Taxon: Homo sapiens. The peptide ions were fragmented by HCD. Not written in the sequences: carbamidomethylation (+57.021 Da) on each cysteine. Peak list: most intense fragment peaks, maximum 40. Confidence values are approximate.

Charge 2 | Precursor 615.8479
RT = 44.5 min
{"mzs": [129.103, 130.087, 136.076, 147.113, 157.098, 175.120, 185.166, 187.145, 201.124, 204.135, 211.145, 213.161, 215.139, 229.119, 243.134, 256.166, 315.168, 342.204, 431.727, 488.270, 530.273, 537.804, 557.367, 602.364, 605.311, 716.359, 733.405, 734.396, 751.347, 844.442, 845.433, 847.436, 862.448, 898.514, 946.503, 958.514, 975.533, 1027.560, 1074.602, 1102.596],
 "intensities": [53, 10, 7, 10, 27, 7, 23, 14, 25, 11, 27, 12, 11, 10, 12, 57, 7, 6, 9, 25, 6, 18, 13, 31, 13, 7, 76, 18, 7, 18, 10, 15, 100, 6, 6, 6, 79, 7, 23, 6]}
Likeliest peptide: GVVLEMIREGK
Probability correct: 99%
Theoretical neutral mass: 1229.6802 Da | Precursor mass error: +0.9 ppm | Share of listed intensity explained: 78% | Protein: RuvB-like 2 (RUVBL2, Q9Y230) | Protein positions: 57-67 | Organism: Homo sapiens | Residues the ladder does not order: G1-V2, I7-R8
Fragment ions:
  129.103 a2
  130.087 y1-NH3
  147.113 y1
  157.098 b2
  185.166 int(VL-CO)
  204.135 y2
  213.161 int(VL)
  215.139 int(LE-CO)
  243.134 int(LE)
  256.166 b3
  315.168 y3-H2O
  342.204 int(VLE)
  431.727 y7²⁺
  488.270 y8²⁺
  530.273 int(EMIR)
  537.804 y9²⁺
  602.364 y5
  733.405 y6
  844.442 y7-H2O
  862.448 y7
  898.514 b8
  958.514 y8-NH3
  975.533 y8
  1027.560 b9
  1074.602 y9